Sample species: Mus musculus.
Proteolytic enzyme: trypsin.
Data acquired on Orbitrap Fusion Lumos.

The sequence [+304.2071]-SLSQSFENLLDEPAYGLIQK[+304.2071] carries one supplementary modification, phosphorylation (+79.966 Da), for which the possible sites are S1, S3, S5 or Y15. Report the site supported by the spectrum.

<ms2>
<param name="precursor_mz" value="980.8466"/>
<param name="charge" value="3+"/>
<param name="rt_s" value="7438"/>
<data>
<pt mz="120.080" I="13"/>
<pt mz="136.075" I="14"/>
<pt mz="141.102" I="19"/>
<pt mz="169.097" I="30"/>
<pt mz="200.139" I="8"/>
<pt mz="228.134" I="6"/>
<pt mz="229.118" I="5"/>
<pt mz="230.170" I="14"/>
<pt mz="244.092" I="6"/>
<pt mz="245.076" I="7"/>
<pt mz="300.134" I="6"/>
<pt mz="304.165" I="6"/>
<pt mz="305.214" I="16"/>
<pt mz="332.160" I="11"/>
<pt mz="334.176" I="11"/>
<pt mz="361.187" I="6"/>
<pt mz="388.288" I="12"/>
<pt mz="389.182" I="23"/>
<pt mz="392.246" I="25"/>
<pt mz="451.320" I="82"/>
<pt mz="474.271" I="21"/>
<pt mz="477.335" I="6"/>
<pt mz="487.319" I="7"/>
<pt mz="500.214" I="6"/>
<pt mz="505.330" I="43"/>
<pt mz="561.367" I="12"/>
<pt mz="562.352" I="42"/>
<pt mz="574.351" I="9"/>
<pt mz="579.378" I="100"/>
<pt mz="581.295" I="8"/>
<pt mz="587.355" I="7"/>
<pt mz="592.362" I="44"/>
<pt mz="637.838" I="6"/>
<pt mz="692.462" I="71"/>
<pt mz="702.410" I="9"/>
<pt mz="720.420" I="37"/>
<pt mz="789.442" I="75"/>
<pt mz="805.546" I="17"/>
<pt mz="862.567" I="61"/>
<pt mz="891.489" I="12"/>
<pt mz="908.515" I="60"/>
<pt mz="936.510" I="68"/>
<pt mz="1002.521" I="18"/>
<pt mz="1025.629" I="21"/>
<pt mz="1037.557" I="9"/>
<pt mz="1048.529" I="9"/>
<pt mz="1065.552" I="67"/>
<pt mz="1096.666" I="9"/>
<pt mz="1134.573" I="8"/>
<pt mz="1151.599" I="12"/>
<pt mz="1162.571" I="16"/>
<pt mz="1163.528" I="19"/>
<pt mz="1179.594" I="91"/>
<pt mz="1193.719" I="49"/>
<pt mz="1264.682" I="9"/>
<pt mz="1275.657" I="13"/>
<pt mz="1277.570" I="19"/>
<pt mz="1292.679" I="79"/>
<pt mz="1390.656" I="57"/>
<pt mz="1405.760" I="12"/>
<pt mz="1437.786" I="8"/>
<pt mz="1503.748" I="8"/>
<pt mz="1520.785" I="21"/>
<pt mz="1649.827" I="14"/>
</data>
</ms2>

Site = S5; peptide = [+304.2071]-SLSQS[+79.9663]FENLLDEPAYGLIQK[+304.2071]. Take b3 at 592.362 and b4 at 720.420: this evidence fits S5 and not S3. Looking at b2 at 505.330, b3 at 592.362 and b4 at 720.420, the match is with S5, not with S1. y6 at 1025.629, y8 at 1193.719 and b9 at 1390.656 can be matched with the modification on S5, but not with it on Y15.

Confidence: 0.99
Fragment annotation: y2 = 579.378; b8-H3PO4 = 1179.594; y1 = 451.320; b9-H3PO4 = 1292.679; b5-H3PO4 = 789.442; y3 = 692.462; b6-H3PO4 = 936.510; b7-H3PO4 = 1065.552; y5 = 862.567; b9 = 1390.656; y8 = 1193.719; b3 = 592.362; b2 = 505.330; y2-NH3 = 562.352; b4 = 720.420; PA internal = 169.097; b1 = 392.246; PAYG internal = 389.182; b11-H3PO4 = 1520.785; y6 = 1025.629; PA-CO internal = 141.102; b7 = 1163.528; b8 = 1277.570; y4 = 805.546; whole tag = 305.214; imm(Y) = 136.075; b12-H3PO4 = 1649.827; imm(F) = 120.080; y2-H2O = 561.367; b10-H3PO4 = 1405.760; PAY internal = 332.160; YGL internal = 334.176; b3-H2O = 574.351; y7 = 1096.666; b4-H2O = 702.410; NL-CO internal = 200.139; y10 = 1437.786; b10 = 1503.748; DE internal = 245.076; b2-H2O = 487.319; NL internal = 228.134; EN internal = 244.092; a2 = 477.335; LD internal = 229.118